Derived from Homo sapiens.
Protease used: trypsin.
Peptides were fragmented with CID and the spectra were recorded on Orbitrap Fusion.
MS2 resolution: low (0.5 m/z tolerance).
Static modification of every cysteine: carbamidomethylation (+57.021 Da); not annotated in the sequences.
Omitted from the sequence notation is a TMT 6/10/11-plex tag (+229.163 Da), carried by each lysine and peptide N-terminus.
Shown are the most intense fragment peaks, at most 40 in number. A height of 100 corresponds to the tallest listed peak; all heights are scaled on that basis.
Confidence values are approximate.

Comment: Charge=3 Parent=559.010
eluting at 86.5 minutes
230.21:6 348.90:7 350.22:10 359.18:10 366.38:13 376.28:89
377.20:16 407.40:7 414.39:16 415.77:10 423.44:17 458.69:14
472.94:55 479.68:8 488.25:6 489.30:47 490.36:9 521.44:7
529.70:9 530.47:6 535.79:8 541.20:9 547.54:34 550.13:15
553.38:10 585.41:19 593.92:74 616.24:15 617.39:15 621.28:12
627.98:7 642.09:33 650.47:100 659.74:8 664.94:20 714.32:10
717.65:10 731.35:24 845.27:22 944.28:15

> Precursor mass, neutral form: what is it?
The m/z less the proton mass (1.00728), all multiplied by 3, is 1674.008 Da.

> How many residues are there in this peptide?
It has 11 residues.

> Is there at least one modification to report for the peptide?
Modifications to report: none.

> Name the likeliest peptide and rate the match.
SSVLTQVNQLK - almost certain

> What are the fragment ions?
650.47  b10++
376.28  y1+
593.92  b9++
472.94  b7++
489.30  y2+
731.35  y4+
845.27  b6+
423.44  b6++
414.39  b6-H2O++
377.20  y1+ isotope
617.39  y3+
616.24  b4+
366.38  y4++
350.22  b5-H2O++
714.32  y4-NH3+
359.18  b5++ or y1-NH3+
415.77  y5++
529.70  b8++
490.36  y2+ isotope
479.68  y6++

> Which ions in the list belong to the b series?
b4, b6, b7, b8, b9 and b10.

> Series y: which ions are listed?
y1, y2, y3, y4, y5 and y6.

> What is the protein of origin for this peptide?
Nesprin-2 (SYNE2, Q8WXH0), residues 5259 to 5269.